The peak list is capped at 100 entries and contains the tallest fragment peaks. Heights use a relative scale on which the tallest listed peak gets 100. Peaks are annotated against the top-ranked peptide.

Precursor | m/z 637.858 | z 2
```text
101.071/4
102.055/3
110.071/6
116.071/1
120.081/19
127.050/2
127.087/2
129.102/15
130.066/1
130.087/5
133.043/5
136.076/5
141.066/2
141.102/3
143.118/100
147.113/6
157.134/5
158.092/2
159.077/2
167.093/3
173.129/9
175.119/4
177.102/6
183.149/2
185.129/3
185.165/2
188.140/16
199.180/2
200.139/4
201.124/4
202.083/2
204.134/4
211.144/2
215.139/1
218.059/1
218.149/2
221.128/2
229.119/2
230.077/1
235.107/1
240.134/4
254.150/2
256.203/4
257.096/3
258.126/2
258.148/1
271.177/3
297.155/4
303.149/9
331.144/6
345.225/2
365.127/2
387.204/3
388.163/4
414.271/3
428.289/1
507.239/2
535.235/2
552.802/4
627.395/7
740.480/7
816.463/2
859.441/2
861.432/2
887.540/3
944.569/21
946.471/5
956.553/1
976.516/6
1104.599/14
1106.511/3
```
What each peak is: y1 at 147.113; y2 at 204.134; y4 at 414.271; y6 at 627.395; y7 at 740.480; y8 at 887.540; y9 at 944.569; y10 at 1104.599; y10++ at 552.802; b2 at 331.144; b3 at 388.163; b4 at 535.235; b7 at 861.432; y1-H2O at 129.102; y1-NH3 at 130.087; a1 at 143.118; a2 at 303.149; a4 at 507.239; int PL-CO at 183.149; int PL at 211.144; int C(cam)G at 218.059; int C(cam)GF at 365.127; immonium F at 120.081; immonium C(cam) at 133.043
Putative peptide: (cam)-IC(cam)GFLGRPLGK
Probability correct: 85%
Elemental formula: C57H95N17O14S | From protein: Sulfotransferase 2B1 (SULT2B1, O00204) | Neutral mass: 1273.701 Da | Order taken from the database: G6-R7, P8-L9

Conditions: Material from Homo sapiens was analysed. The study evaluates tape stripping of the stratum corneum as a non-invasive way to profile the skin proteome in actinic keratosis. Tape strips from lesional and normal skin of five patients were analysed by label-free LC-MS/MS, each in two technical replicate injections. Tape-stripped stratum corneum; RapiGest extraction with sonication and heating, TCEP reduction, iodoacetamide alkylation, trypsin digestion, Oasis HLB desalting; label-free LC-MS/MS on Q Exactive. The sample: material: skin stratum corneum (tape strip); clinical group: actinic keratosis lesion. Enzymatic digestion was performed using trypsin. Setup: Q Exactive, HCD.